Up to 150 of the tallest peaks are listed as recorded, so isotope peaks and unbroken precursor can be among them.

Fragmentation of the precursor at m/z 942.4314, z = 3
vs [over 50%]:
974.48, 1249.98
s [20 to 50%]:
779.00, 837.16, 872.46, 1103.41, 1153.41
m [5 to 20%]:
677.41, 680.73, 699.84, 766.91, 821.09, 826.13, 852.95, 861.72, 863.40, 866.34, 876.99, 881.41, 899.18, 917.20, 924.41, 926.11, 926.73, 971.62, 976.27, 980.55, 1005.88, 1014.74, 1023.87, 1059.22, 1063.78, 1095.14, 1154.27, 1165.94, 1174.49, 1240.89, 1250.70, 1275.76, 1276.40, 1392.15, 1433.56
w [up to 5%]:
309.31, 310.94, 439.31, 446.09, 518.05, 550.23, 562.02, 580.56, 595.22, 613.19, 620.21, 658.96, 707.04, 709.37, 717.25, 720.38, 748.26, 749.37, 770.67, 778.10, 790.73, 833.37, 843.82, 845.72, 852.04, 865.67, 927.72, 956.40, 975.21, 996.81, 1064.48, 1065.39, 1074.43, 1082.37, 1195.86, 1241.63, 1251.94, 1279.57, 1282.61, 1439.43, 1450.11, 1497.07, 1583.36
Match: [Acetyl]-AAAAPAAAAASSEAPAASATAEPEAGDQDSR, secure, 99%
Theoretical neutral mass: 2824.2747 Da
Explained intensity: 60%
Source protein: Ras GTPase-activating protein 2 (RASA2, Q15283)
Residues: 2-32
Assigned peaks: 620.21: y5, 677.41: y6, 748.26: y7, 439.31: y8(2+), 974.48: y9, 1103.41: y10, 1174.49: y11, 1275.76: y12, 1433.56: y14, 837.16: y17(2+), 872.46: y18(2+), 980.55: y20(2+), 1023.87: y21(2+), 1095.14: y23(2+), 1165.94: y25(2+), 1249.98: y27(2+), 866.34: b11, 1082.37: b13, 1153.41: b14, 1250.70: b15, 826.13: b20(2+), 1282.61: b29(2+), 956.40: y9-H2O, 1064.48: b13-H2O, 766.91: b19-H2O(2+), 852.95: b21-H2O(2+), 1154.27: b14+i

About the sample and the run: The sample was prepared from Homo sapiens. Sample conditions: material: cultured cells; health: colorectal cancer; mixed cell lines: SW480 (non-metastatic) and SW620 (metastatic). The proteins had been digested by trypsin. Spectra were acquired on LTQ Orbitrap Velos. Low-resolution MS/MS; allow 0.5 m/z on fragment masses.